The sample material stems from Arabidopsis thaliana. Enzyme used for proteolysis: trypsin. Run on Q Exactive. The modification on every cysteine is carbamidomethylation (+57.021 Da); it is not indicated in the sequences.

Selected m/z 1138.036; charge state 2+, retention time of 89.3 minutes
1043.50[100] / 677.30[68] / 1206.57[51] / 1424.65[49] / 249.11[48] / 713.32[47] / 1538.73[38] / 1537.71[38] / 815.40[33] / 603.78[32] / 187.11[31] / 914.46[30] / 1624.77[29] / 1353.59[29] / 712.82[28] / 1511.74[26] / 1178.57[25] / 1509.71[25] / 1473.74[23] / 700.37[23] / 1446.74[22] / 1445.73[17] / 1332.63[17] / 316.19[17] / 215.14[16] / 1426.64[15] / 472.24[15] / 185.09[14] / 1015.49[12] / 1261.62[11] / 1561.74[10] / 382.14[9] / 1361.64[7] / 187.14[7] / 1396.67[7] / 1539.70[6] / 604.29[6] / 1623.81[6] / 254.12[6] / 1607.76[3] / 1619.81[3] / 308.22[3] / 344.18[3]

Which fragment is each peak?
y2	249.11
y12	1361.64
b6	700.37
b7	815.40
b8	914.46
b9	1043.50
b10	1206.57
b10++	603.78
b11	1353.59
b11++	677.30
b12	1424.65
b12++	712.82
b13	1537.71
b14	1624.77
y3-H2O	344.18
a2	187.11
a10	1178.57
int(TL-CO)	187.14
int(TL)	215.14
int(TTL)	316.19
b12++ iso1	713.32

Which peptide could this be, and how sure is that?
- DVESLRDVEYM[Oxidation]ALSSTTLTE [confident, 99%]